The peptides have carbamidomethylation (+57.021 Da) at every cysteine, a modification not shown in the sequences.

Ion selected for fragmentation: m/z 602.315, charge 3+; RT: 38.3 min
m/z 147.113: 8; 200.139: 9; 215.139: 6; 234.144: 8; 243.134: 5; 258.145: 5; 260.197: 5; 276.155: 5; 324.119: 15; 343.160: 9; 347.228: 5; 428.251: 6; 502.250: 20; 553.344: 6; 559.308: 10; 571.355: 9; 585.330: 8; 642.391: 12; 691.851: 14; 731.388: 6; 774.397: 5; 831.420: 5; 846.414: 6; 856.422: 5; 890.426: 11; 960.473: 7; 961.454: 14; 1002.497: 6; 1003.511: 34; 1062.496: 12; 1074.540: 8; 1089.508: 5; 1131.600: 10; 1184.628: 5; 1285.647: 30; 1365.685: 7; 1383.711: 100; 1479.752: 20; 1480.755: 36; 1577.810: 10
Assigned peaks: y1 = 147.113 | int. TI = 215.139 | y2-H2O = 258.145 | y2 = 276.155 | y4 = 502.250 | b5-H2O = 553.344 | b5 = 571.355 | b6 = 642.391 | y6 = 731.388 | y7 = 846.414 | y8 = 961.454 | y9 = 1062.496 | b10 = 1074.540 | b13-NH3 = 1383.711
Candidate: RVTITATTDDTKPEEK
ID confidence: very strong, 99%
Modified residues: none | Formula: C75H129N21O30 | Calculated monoisotopic mass: 1803.9214 Da | Backbone bonds with an ion: 9 of 15 | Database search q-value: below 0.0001 | Precursor neutral mass: 1803.923 Da

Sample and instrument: Sample details: organism: Cuerna striata; material: spermatostyles (pooled from several males); extract: SDS-PAGE gel slice, in-gel tryptic digest; fraction: gel slice 2. Peptides were generated by digestion with trypsin. The instrument used was Orbitrap Fusion Lumos.